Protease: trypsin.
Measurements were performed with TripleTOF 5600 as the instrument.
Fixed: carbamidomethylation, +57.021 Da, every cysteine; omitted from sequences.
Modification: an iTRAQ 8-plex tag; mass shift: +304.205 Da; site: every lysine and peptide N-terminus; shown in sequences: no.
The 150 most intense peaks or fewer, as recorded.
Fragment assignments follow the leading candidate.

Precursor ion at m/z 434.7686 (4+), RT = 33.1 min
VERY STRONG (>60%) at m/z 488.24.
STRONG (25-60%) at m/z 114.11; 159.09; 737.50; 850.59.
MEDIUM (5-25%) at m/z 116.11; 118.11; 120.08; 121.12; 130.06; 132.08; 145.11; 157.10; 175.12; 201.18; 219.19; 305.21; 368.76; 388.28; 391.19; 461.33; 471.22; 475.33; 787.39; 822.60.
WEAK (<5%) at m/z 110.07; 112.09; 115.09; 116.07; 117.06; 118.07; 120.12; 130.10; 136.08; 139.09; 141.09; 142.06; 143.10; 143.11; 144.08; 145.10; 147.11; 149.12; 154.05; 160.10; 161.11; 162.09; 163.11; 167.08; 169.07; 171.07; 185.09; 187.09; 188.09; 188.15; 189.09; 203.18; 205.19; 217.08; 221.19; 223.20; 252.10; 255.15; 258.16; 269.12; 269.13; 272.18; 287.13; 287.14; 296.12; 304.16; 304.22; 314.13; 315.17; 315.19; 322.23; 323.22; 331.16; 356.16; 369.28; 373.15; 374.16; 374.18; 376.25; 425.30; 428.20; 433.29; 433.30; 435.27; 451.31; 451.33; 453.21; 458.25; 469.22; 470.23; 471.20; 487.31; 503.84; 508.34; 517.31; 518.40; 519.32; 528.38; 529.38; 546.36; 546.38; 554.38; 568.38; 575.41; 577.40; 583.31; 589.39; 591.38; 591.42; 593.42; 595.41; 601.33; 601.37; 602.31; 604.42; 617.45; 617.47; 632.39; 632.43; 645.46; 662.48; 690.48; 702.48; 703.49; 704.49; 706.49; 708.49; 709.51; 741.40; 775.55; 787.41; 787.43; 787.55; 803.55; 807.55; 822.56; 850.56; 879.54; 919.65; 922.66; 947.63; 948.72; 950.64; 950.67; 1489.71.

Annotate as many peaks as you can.
175.12 y1 +R, 304.16 y2 +E, 391.19 y3 +S, 488.24 y4 +P, 601.33 y5 +I, 787.41 y6 +W, 737.50 b1 +K, 850.59 b2 +L, 475.33 b3^2 +V, 568.38 b4^2 +W, 287.13 y2-NH3, 374.16 y3-NH3, 470.23 y4-H2O, 471.22 y4-NH3, 583.31 y5-H2O, 709.51 a1, 822.60 a2, 157.10 int PS-CO, 167.08 int PS-H2O, 185.09 int PS, 189.09 int SE-CO, 217.08 int SE, 112.09 Imm-R-NH3, 159.09 Imm-W, 114.11 reporter, 116.11 reporter, 118.11 reporter, 120.12 reporter, 121.12 reporter

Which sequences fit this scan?
KLVWIPSER [secure]

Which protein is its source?
Myosin heavy chain 10 (MYH10, A0ABI7Z1Y0), residues 34 to 42.

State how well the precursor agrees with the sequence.
The theoretical value, m/z 434.7724, yields a relative error of -8.8 ppm.